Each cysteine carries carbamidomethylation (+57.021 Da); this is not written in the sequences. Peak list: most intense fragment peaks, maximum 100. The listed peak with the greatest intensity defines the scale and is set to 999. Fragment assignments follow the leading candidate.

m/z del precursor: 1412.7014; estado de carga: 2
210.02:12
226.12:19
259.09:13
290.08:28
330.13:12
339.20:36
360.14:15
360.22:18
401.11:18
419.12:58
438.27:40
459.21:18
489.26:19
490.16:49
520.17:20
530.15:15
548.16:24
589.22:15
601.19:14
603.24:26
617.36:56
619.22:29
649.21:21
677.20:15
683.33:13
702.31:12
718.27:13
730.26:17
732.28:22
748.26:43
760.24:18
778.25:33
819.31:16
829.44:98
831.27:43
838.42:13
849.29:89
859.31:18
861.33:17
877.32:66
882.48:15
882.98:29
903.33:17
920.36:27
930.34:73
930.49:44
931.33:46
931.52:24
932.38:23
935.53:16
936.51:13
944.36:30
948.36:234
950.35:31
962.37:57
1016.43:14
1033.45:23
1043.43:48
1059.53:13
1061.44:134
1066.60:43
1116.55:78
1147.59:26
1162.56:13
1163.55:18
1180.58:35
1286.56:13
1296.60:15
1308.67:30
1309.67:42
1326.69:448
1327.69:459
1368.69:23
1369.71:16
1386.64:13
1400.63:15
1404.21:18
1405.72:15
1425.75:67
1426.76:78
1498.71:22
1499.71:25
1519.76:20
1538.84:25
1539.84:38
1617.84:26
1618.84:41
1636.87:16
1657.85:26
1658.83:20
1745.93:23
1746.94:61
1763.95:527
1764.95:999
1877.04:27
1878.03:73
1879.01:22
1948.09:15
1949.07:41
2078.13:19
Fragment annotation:
360.22  y3
489.26  y4
617.36  y5
829.44  y7
930.49  y8
1059.53  y9
1116.55  y10
1326.69  y12
1425.75  y13
1538.84  y14
1763.95  y16
882.48  y16++
1877.04  y17
459.21  b4
877.32  b7
948.36  b8
1061.44  b9
1286.56  b11
1498.71  b13
1308.67  y12-H2O
1745.93  y16-H2O
1746.94  y16-NH3
859.31  b7-H2O
930.34  b8-H2O
1043.43  b9-H2O
920.36  a8
1033.45  a9
226.12  internal-PQ
259.09  internal-EE
290.08  internal-EC
330.13  internal-EEA
339.20  internal-IPQ
360.14  internal-TEE
401.11  internal-EEC-H2O
419.12  internal-EEC
438.27  internal-PQLV
490.16  internal-CEEA
520.17  internal-TEEC
548.16  internal-EECE
683.33  internal-PDKENV
882.98  y16++ isotope
931.33  b8-H2O isotope
1309.67  y12-H2O isotope
1327.69  y12 isotope
1426.76  y13 isotope
1499.71  b13 isotope
1539.84  y14 isotope
1764.95  y16 isotope
Rank 1: VTEECEEAIPQLVPIGETPDKENVK
Match confidence: 99%
Next best: none close
Modified residues: only the fixed ones
Calculated mass: 2823.3848 Da
Mass error: +1.2 ppm
From protein: Ribosomal L1 domain-containing protein 1 (Rsl1d1, Q8BVY0)
Species: Mus musculus
Neutral mass: 2823.388 Da

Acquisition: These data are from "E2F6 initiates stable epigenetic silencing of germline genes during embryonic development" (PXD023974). The sample analysed here came from Mus musculus. Experimental condition: strain: E14TG2a embryonic stem cells; material: nuclear extract; genotype: 3xHA-E2F6 expressing; treatment: anti-HA immunoprecipitation. The data come from Q Exactive Plus.